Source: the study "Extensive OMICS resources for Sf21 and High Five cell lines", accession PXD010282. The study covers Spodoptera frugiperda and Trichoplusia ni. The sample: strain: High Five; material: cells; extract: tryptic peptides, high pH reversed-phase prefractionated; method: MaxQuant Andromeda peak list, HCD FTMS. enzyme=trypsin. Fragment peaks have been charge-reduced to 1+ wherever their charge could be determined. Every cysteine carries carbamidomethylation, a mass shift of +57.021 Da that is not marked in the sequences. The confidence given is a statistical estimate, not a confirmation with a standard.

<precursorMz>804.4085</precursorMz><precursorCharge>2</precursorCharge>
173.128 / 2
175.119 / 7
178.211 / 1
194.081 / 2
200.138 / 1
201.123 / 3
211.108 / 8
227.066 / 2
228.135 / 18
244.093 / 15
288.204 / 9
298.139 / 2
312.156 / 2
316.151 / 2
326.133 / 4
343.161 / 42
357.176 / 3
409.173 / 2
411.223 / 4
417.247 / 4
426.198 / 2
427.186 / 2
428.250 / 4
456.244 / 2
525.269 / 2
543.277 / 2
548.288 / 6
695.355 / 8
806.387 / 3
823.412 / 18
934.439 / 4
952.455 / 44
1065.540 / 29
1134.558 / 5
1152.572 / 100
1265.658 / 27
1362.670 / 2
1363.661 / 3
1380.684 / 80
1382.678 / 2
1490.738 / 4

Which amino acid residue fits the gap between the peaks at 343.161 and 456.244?
The spacing of 113.083 matches leucine or isoleucine (L/I), whose residue mass is 113.084.

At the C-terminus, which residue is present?
Arginine (R).

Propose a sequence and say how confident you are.
VQDISIEQFMEIR (99%)

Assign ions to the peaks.
| m/z | ion |
|---|---|
| 175.119 | y1 |
| 288.204 | y2 |
| 417.247 | y3 |
| 548.288 | y4 |
| 695.355 | y5 |
| 823.412 | y6 |
| 952.455 | y7 |
| 1065.540 | y8 |
| 1152.572 | y9 |
| 1265.658 | y10 |
| 1380.684 | y11 |
| 228.135 | b2 |
| 343.161 | b3 |
| 456.244 | b4 |
| 543.277 | b5 |
| 806.387 | y6-NH3 |
| 934.439 | y7-H2O |
| 1134.558 | y9-H2O |
| 1362.670 | y11-H2O |
| 1363.661 | y11-NH3 |
| 1490.738 | y12-H2O |
| 211.108 | b2-NH3 |
| 326.133 | b3-NH3 |
| 525.269 | b5-H2O |
| 200.138 | a2 |
| 428.250 | a4 |
| 173.128 | int. IS-CO |
| 201.123 | int. IS |
| 244.093 | int. QD |
| 298.139 | int. DIS-H2O |
| 316.151 | int. DIS |
| 357.176 | int. QDI |

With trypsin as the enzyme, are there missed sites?
The peptide contains none.